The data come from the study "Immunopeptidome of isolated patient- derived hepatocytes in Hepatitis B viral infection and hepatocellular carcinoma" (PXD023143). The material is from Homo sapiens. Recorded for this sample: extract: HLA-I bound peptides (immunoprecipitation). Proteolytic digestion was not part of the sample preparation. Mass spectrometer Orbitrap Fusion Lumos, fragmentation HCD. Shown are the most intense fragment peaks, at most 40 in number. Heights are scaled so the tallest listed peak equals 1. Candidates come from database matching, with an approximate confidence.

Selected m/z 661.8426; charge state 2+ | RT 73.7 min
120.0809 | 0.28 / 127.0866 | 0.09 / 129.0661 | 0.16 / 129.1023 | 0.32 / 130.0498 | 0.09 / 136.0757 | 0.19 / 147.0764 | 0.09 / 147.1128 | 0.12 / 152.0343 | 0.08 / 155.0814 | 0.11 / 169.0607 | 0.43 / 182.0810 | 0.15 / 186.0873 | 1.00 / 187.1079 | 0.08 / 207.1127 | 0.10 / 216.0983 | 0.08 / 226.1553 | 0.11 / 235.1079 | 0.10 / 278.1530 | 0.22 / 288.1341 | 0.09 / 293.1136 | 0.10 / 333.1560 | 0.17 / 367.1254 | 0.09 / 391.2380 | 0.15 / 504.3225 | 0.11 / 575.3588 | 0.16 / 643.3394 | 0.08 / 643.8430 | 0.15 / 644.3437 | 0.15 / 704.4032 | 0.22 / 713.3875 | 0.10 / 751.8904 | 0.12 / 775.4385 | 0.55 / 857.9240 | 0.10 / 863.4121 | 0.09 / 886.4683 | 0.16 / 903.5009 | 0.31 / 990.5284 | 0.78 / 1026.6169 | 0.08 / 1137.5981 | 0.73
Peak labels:
147.1128 → y1 +K
278.1530 → y2 +M
391.2380 → y3 +L
504.3225 → y4 +L
575.3588 → y5 +A
704.4032 → y6 +E
775.4385 → y7 +A
903.5009 → y8 +Q
990.5284 → y9 +S
1137.5981 → y10 +F
186.0873 → b2 +GQ
333.1560 → b3 +F
129.1023 → y1-H2O
886.4683 → y8-NH3
169.0607 → b2-NH3
207.1127 → FS-CO internal
216.0983 → SQ internal
235.1079 → FS internal
120.0809 → imm. F
Call: GQFSQAEALLMK
Confidence in the match: 99%
Monoisotopic mass: 1321.6700 Da
Error: +0.5 ppm
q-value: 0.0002
Neutral mass: 1321.671 Da